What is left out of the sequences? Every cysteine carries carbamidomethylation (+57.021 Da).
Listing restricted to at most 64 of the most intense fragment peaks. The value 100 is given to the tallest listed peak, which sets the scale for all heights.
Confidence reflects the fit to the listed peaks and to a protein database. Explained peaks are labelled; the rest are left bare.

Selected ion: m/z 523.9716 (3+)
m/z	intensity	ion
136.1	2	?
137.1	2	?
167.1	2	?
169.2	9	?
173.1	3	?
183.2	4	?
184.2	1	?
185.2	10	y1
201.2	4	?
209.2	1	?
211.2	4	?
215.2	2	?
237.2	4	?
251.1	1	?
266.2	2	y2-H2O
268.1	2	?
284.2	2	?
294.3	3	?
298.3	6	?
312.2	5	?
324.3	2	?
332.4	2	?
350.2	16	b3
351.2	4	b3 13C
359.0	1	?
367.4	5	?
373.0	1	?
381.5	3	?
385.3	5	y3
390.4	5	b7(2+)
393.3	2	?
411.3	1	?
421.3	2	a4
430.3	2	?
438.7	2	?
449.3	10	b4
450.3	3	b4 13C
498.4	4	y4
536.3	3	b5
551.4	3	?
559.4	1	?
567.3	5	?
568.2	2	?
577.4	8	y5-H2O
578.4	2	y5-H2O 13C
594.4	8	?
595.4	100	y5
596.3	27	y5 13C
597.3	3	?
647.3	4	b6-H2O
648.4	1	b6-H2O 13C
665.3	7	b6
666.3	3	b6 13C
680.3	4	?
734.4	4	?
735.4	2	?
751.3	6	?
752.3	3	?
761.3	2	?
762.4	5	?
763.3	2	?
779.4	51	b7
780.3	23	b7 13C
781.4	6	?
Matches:
1. VLHVSENPVPLTVR[+10.0083] [99%]
Modifications: a heavy SILAC label on R14
Chemical formula: C64[13C]6H118N16[15N]4O20
Precursor mass error: +1.0 ppm
Matched intensity: 69%
Bonds covered: 9 of 13
Taxon: Homo sapiens
Order not fixed by the main ion series: V1-H3, P8-V9, T12-V13

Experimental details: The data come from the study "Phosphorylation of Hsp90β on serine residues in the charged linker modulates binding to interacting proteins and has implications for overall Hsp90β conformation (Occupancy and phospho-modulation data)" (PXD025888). Sample organism: Homo sapiens. Instrument = Orbitrap Fusion. Fragment tolerance: 0.5 m/z.